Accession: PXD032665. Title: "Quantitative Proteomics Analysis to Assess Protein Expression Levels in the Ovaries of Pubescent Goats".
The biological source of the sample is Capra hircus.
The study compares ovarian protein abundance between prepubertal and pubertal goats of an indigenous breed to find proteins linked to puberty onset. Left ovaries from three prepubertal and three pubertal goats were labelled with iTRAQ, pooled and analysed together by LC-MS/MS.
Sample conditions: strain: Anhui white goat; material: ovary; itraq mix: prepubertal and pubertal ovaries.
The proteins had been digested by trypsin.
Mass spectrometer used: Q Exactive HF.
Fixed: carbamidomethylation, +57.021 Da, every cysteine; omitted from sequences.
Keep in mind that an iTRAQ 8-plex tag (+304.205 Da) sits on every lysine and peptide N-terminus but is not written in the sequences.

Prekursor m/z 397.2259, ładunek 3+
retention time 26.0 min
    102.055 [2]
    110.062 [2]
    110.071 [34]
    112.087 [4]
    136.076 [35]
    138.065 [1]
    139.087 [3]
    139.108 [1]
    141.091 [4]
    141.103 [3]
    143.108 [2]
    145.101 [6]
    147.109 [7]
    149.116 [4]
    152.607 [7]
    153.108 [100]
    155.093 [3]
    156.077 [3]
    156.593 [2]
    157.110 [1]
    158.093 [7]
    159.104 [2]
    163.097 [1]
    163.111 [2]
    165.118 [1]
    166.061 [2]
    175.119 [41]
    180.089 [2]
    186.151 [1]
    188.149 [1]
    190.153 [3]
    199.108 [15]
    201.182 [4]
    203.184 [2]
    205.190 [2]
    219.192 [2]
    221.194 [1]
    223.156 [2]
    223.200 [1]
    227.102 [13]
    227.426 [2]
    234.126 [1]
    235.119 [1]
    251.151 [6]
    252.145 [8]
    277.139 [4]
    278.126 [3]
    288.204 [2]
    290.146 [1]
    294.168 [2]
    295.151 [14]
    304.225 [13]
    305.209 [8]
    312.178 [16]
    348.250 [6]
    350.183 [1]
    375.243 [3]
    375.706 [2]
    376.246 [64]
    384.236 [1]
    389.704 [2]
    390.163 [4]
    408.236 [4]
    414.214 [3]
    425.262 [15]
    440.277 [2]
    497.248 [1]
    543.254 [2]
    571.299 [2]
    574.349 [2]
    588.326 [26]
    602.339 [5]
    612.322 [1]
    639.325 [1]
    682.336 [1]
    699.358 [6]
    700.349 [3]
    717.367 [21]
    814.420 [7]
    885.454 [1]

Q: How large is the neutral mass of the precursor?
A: (m/z − 1.00728) × 3 = 1188.656 Da.

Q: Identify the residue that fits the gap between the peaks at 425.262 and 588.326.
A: Gap: 163.064 | Match: tyrosine (Y) | Residue mass: 163.063

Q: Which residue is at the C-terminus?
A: Residue: arginine (R).

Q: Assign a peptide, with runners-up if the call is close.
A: APEYLHR
Certainty: 99%

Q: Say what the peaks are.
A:
102.055: Imm-E
110.071: Imm-H
112.087: Imm-R-NH3
136.076: Imm-Y
156.593: y(2)²⁺
157.110: y(1)-H2O
158.093: y(1)-NH3
175.119: y(1)
199.108: PE-CO internal
223.156: LH-CO internal
227.102: PE internal
251.151: LH internal
294.168: y(2)-H2O
295.151: y(2)-NH3
312.178: y(2)
350.183: y(5)-H2O²⁺
376.246: b(1)
390.163: PEY internal
408.236: y(3)-NH3
414.214: YLH internal
425.262: y(3)
543.254: EYLH internal
571.299: y(4)-NH3
574.349: a(3)
588.326: y(4)
602.339: b(3)
699.358: y(5)-H2O
717.367: y(5)
814.420: y(6)

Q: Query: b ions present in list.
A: b1 and b3.

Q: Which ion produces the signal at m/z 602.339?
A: The ion b(3) accounts for m/z 602.339: the first 3 residues (APE), charge 1+.

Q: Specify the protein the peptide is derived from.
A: Ras GTPase-activating protein-binding protein 2 (G3BP2, A0A452EIC9), residues 26 to 32.

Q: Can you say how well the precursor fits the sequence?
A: The theoretical m/z is 397.2259, which gives an error of +0.1 ppm.